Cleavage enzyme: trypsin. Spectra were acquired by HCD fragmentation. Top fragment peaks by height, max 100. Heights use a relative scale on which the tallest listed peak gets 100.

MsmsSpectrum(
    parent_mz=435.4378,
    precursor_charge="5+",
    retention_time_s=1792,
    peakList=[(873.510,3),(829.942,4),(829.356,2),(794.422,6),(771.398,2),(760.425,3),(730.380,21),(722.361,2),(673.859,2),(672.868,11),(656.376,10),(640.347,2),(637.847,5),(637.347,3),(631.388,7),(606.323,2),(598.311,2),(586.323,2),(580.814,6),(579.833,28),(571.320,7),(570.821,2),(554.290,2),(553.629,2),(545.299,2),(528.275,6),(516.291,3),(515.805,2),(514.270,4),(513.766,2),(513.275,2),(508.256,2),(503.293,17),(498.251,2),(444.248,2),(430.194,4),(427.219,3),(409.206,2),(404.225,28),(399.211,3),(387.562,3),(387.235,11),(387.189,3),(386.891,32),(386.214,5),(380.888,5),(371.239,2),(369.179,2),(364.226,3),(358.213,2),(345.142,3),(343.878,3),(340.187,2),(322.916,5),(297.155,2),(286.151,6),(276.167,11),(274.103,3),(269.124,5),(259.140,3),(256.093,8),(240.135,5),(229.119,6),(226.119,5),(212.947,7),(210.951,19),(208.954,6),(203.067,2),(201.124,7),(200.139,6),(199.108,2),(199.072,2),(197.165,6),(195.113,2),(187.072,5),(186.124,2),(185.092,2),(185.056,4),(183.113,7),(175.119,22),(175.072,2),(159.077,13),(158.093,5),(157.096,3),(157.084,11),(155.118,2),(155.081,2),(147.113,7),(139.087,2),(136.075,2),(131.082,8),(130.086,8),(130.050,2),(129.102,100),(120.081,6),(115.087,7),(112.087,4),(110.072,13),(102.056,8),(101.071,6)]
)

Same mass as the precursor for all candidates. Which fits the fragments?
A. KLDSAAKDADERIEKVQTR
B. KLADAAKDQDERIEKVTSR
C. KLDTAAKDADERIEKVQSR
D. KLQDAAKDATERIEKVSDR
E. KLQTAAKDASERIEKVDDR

Final answer: A, KLDSAAKDADERIEKVQTR. Matches among the b and y ions: 20 for A, 1 for B, 3 for C, 1 for D and 2 for E.

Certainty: 99%
Matched peaks: imm Q = 101.07; imm E = 102.06; imm R-NH3 = 112.09; y1-NH3 = 158.09; y1 = 175.12; int(DSA-H2O) = 256.09; y2-NH3 = 259.14; int(DSA) = 274.10; y2 = 276.17; b3-NH3 = 340.19; y8^3 = 343.88; int(DSAA) = 345.14; y3-H2O = 386.21; y9^3 = 386.89; int(LDSA) = 387.19; y3 = 404.23; b4-NH3 = 427.22; int(KDAD) = 430.19; b4 = 444.25; b5-NH3 = 498.25; y4 = 503.29; b10^2 = 508.26; int(ERIE) = 528.28; y14^3 = 553.63; y9-H2O^2 = 570.82; y9-NH3^2 = 571.32; y9^2 = 579.83; b6 = 586.32; y16^3 = 606.32; y5 = 631.39; y10^2 = 637.35; y11^2 = 672.87; y12^2 = 730.38; y6 = 760.43; y13^2 = 794.42; y14^2 = 829.94; y7 = 873.51